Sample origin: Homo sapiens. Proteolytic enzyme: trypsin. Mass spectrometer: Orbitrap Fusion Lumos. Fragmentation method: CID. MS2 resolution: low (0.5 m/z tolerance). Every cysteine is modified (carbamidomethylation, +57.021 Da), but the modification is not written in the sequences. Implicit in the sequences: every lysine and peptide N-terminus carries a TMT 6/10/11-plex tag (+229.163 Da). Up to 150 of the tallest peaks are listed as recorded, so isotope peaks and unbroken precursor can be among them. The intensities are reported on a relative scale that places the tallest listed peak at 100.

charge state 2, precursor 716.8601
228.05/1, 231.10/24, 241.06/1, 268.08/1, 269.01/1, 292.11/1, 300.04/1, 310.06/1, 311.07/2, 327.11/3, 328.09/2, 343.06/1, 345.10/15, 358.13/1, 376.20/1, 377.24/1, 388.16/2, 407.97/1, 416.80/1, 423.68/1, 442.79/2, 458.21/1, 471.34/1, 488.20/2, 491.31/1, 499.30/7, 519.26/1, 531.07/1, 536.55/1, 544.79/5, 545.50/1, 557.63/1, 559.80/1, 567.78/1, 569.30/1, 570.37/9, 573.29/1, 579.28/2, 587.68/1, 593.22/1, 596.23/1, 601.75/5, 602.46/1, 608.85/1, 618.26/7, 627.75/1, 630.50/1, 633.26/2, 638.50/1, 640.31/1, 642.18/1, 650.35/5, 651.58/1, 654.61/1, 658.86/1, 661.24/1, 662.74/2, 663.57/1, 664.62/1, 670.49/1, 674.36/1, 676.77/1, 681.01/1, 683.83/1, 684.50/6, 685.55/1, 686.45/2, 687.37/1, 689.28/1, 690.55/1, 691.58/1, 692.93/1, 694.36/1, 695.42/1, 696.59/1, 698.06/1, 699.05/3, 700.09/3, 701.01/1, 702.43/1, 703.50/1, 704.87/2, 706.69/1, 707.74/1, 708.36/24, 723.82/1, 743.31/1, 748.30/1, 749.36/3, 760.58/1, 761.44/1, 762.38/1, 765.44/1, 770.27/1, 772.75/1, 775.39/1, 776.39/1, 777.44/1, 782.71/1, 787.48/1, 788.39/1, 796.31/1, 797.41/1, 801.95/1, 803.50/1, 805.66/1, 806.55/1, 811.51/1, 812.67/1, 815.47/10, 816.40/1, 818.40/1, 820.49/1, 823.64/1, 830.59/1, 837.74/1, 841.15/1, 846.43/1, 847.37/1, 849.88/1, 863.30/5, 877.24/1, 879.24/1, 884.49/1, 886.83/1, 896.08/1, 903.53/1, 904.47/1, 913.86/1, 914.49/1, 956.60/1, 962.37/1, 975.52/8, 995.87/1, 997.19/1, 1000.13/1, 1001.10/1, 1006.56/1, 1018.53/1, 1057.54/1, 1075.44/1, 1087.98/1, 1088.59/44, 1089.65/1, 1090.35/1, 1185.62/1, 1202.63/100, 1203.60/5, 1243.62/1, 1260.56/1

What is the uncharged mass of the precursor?
Using (m/z − 1.00728) × 2, the mass is 1431.706 Da.

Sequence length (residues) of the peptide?
The peptide is 10 residues long.

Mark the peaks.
[(231.10, "y2 +PD"), (345.10, "y3 +N"), (618.26, "y5 +CI"), (749.36, "y6 +M"), (863.30, "y7 +N"), (570.37, "b3 +QLV"), (684.50, "b4 +N"), (815.47, "b5 +M"), (975.52, "b6 +C"), (1088.59, "b7 +I"), (1202.63, "b8 +N"), (327.11, "y3-H2O"), (685.55, "b4 isotope"), (816.40, "b5 isotope"), (1089.65, "b7 isotope"), (1203.60, "b8 isotope")]

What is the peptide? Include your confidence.
* QLVNMCINPD	99%

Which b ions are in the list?
b3, b4, b5, b6, b7 and b8.

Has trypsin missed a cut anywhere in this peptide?
It has none.

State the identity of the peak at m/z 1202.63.
The identity of the m/z 1202.63 peak is b8: the first 8 residues (QLVNMCIN), charge 1+.

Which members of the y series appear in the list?
y2, y3, y5, y6 and y7.